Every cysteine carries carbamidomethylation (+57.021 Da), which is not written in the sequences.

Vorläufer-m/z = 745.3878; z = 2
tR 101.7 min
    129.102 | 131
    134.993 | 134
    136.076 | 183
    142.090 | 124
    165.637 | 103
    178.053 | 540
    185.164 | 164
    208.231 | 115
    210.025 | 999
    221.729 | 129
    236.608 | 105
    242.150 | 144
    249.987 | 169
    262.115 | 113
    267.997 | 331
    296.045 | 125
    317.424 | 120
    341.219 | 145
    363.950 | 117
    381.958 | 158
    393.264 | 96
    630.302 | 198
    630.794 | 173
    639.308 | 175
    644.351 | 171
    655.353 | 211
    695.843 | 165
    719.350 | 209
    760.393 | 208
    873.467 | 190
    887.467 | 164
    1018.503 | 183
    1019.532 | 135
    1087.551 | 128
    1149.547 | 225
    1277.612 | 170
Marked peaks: y5 = 644.351 | y7 = 887.467 | y8 = 1018.503 | y9 = 1149.547 | y10 = 1277.612 | y10²⁺ = 639.308 | y11²⁺ = 695.843 | b3 = 341.219 | b9 = 1087.551 | y10-H2O²⁺ = 630.302 | y10-NH3²⁺ = 630.794 | a2 = 185.164
Leading candidate: VLQMMDKLQMPR
Match probability: 99%
Lower-ranked matches: -
Modified residues: none
Formula: C63H112N18O17S3
Mass error: -0.3 ppm
Explained intensity: 30%
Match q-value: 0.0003
Measured neutral mass: 1488.761 Da
Residues whose order the peaks leave open: D6-K7, L8-Q9, M10-R12

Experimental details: Species in the dataset: Leishmania tarentolae and Trypanosoma cruzi cruzi. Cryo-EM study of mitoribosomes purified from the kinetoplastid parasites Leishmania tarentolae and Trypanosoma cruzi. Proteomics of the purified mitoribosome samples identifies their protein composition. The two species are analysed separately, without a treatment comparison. Protein digestion was performed with trypsin. MS/MS acquired on Q Exactive.